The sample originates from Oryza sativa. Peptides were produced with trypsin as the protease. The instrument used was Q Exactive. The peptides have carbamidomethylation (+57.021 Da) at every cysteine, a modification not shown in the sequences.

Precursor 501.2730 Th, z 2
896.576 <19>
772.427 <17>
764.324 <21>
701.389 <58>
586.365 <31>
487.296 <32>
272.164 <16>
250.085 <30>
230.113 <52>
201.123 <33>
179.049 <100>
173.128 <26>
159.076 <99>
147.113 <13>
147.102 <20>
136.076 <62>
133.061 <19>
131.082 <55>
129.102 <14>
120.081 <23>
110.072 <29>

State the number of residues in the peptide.
11 residues in total.

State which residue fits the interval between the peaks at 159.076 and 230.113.
Observed 71.037, residue mass 71.037, matched to alanine (A).

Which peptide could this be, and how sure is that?
SAAADVAAAVR [98%]

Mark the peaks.
y5 (487.296) | y6 (586.365) | y7 (701.389) | y8 (772.427) | b2 (159.076) | b3 (230.113) | a2 (131.082)